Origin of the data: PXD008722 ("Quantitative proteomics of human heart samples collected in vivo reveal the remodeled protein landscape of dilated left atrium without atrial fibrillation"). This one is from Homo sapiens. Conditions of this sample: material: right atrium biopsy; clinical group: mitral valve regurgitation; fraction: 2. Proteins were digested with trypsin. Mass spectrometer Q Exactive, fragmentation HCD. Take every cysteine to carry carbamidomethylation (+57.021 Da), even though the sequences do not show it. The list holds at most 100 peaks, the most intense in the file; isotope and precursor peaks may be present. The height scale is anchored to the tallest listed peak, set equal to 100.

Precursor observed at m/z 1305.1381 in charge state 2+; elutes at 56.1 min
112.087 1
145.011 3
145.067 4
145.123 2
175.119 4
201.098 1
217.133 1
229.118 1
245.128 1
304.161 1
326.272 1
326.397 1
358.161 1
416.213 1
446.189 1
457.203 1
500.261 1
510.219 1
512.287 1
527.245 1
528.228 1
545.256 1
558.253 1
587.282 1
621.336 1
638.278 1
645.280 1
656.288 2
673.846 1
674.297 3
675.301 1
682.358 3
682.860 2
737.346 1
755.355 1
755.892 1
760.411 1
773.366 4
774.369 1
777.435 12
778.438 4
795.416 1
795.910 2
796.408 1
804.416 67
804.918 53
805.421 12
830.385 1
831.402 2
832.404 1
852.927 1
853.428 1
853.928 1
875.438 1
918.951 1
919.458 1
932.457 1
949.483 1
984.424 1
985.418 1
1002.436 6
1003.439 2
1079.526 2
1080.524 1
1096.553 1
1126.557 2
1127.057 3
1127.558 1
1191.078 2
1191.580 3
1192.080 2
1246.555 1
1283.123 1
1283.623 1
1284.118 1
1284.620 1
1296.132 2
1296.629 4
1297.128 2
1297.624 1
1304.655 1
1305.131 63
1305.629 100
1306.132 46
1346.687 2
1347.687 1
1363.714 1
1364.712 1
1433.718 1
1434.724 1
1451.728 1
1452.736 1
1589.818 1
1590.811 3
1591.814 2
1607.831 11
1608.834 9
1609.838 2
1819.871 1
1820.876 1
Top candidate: VEESTQVGGDPFPAVFGDFLGRER (90%)
Mods: none | Molecular formula: C116H173N31O38 | Precursor error: +2.2 ppm | Intensity explained: 94% | Backbone bonds with an ion: 13 of 23 | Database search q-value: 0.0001 | Source protein: Filamin-C (FLNC, Q14315) | Position in protein: 2207-2230 | Neutral mass: 2608.262 Da | Order not shown by the fragments: V1-E2, S4-Q6, G9-D10, P13-V15, G17-D18, F19-R22
Matched peaks: 112.087 immonium R-NH3, 175.119 y1, 217.133 int(PF-CO), 229.118 b2, 245.128 int(PF), 304.161 y2, 358.161 b3, 416.213 int(STQV), 446.189 int(ESTQ), 500.261 y4-NH3, 512.287 int(PFPAV), 528.228 b5-H2O, 587.282 int(PAVFGD), 656.288 b6-H2O, 673.846 y12-NH3 2+, 674.297 b6, 675.301 b6 isotope, 682.358 y12 2+, 682.860 y12 2+ isotope, 755.355 b7-H2O, 755.892 y13 2+, 760.411 y6-NH3, 773.366 b7, 774.369 b7 isotope, 777.435 y6, 778.438 y6 isotope, 795.416 y14-H2O 2+, 795.910 y14-NH3 2+, 796.408 y14-NH3 2+ isotope, 804.416 y14 2+, 804.918 y14 2+ isotope, 805.421 y14 2+ 2nd isotope, 830.385 b8, 852.927 y15-H2O 2+, 853.428 y15-H2O 2+ isotope, 853.928 y15-H2O 2+ 2nd isotope, 875.438 y7-NH3, 918.951 y17 2+, 919.458 y17 2+ isotope, 932.457 y8-NH3, 949.483 y8, 984.424 b10-H2O, 1002.436 b10, 1003.439 b10 isotope, 1079.526 y9-NH3, 1080.524 y9-NH3 isotope, 1096.553 y9, 1126.557 y21 2+, 1127.057 y21 2+ isotope, 1127.558 y21 2+ 2nd isotope, 1191.078 y22 2+, 1191.580 y22 2+ isotope, 1192.080 y22 2+ 2nd isotope, 1246.555 b12, 1296.132 precursor-H2O 2+, 1296.629 precursor-NH3 2+, 1297.128 precursor-NH3 2+ isotope, 1297.624 precursor-NH3 2+ 2nd isotope, 1305.131 precursor 2+, 1305.629 precursor 2+ isotope, 1306.132 precursor 2+ 2nd isotope, 1346.687 y12-NH3, 1347.687 y12-NH3 isotope, 1363.714 y12, 1364.712 y12 isotope, 1589.818 y14-H2O, 1590.811 y14-NH3, 1591.814 y14-NH3 isotope, 1607.831 y14, 1608.834 y14 isotope, 1609.838 y14 2nd isotope, 1819.871 y17-NH3, 1820.876 y17-NH3 isotope